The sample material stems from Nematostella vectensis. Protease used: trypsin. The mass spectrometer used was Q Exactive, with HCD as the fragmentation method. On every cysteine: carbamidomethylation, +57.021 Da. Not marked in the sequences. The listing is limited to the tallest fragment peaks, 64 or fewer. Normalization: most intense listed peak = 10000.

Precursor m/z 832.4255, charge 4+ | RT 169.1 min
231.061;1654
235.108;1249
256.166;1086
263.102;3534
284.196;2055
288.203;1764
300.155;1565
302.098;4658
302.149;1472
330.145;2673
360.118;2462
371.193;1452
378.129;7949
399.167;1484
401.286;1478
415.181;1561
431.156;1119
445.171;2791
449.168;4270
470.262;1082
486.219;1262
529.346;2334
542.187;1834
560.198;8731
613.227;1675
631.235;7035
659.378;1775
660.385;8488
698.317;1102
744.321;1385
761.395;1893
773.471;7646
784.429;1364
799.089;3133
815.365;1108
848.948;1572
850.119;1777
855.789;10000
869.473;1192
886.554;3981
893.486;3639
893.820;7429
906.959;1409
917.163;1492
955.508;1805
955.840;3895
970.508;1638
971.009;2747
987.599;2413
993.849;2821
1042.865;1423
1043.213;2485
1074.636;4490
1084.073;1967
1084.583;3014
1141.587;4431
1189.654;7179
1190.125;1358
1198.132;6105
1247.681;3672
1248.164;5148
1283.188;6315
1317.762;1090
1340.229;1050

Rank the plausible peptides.
EAFDDAIAVLDNLKDESYKDSTLIMQLLR
Probability: 99%

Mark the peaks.
288.203  y2
401.286  y3
529.346  y4
660.385  y5
773.471  y6
886.554  y7
987.599  y8
1074.636  y9
1189.654  y10
1317.762  y11
659.378  y11^2
784.429  y13^2
848.948  y14^2
970.508  y16^2
1084.073  y18^2
1141.587  y19^2
761.395  y19^3
1198.132  y20^2
799.089  y20^3
1283.188  y22^2
855.789  y22^3
893.486  y23^3
917.163  y24^3
955.508  y25^3
993.849  y26^3
1042.865  y27^3
330.145  b3-H2O
445.171  b4-H2O
560.198  b5-H2O
631.235  b6-H2O
744.321  b7-H2O
815.365  b8-H2O
231.061  int DD
235.108  int FD-CO
256.166  int AIA
263.102  int FD
284.196  int IAV
300.155  int DAI
302.098  int DDA
371.193  int DAIA
378.129  int FDD
415.181  int DDAI
449.168  int AFDD
893.820  y23^3 isotope
955.840  y25^3 isotope
971.009  y16^2 isotope
1084.583  y18^2 isotope

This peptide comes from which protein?
14-3-3 domain-containing protein (NEMVEDRAFT_v1g165473, A7S252), residues 202 to 230.

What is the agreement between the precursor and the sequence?
The computed m/z is 832.4261; the error is therefore -0.7 ppm.

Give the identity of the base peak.
The peak at m/z 855.789 belongs to y22^3, i.e. the last 22 residues (AVLDNLKDESYKDSTLIMQLLR), charge 3+.